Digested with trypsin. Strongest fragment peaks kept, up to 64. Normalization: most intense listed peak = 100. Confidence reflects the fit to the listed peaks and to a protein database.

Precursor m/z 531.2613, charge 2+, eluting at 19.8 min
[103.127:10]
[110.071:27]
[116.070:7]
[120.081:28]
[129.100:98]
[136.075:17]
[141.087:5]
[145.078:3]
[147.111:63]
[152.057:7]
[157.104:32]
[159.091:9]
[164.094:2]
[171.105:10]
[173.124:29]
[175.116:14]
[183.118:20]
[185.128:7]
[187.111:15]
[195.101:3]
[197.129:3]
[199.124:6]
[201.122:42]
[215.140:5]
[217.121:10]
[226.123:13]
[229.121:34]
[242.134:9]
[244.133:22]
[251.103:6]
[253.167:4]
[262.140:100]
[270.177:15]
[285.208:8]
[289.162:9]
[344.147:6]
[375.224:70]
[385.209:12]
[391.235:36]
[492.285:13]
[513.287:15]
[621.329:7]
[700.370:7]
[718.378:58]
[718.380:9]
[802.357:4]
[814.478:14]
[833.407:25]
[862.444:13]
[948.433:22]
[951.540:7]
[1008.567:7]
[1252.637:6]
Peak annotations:
147.11 y1 +K
391.24 y3 +PF
492.29 y4 +T
621.33 y5 +E
718.38 y6 +P
833.41 y7 +D
948.43 y8 +D
229.12 b2 +LD
344.15 b3 +D
700.37 y6-H2O
201.12 a2
120.08 Imm-F
Candidate peptides:
1. LDDPETPFK (prob. 99%)
Modifications: none | Monoisotopic mass: 1060.5077 Da | Mass error: +0.3 ppm | Intensity explained: 33% | Backbone bonds with an ion: 7 of 8 | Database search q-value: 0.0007 | Order not shown by the fragments: P7-F8